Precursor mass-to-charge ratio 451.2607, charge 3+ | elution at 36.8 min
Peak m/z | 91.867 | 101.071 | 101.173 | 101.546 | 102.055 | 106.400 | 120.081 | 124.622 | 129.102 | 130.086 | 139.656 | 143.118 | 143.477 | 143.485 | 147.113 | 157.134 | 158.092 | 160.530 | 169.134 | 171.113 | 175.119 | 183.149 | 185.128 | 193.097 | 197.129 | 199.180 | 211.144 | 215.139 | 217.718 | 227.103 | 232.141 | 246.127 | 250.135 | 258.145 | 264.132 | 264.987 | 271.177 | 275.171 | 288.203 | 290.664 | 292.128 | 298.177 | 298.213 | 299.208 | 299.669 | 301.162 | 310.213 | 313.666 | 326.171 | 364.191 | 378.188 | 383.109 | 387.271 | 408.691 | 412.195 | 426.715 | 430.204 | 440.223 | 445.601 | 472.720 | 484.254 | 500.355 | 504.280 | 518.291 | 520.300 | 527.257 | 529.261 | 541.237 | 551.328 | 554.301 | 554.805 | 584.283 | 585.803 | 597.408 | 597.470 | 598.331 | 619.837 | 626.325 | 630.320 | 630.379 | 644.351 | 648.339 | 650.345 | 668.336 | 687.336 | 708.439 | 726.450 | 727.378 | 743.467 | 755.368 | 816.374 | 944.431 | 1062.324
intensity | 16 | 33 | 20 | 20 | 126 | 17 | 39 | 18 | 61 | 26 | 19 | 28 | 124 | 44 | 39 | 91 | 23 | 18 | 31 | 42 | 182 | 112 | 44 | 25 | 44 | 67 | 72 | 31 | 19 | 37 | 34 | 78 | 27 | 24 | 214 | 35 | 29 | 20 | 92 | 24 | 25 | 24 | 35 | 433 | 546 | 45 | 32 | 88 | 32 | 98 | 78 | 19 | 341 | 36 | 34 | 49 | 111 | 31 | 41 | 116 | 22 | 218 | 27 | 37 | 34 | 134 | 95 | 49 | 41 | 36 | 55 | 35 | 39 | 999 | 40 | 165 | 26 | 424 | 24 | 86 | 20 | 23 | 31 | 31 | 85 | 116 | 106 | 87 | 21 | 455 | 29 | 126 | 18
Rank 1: SGREPVEPIVLR
Assignment confidence: 0.99
Monoisotopic mass: 1350.7619 Da; Error: -1.2 ppm; Matched intensity: 62%; Bond coverage: 9 of 11; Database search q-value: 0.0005; Residues whose order the peaks leave open: S1-R3
Interpreted peaks: 175.12 y1; 288.20 y2; 387.27 y3; 500.36 y4; 597.41 y5; 299.21 y5^2; 726.45 y6; 301.16 b3; 430.20 b4; 527.26 b5; 264.13 b5^2; 626.33 b6; 313.67 b6^2; 755.37 b7; 378.19 b7^2; 426.72 b8^2; 158.09 y1-17; 271.18 y2-17; 708.44 y6-18; 412.20 b4-18; 598.33 a6; 727.38 a7; 169.13 internal-PV-28; 183.15 internal-PI-28; 197.13 internal-PV; 211.14 internal-PI; 227.10 internal-EP; 310.21 internal-PIV; 326.17 internal-EPV; 440.22 internal-GREP; 102.06 immonium E

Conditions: Proteolytic enzyme: trypsin. Acquisition was done on Orbitrap Ascend.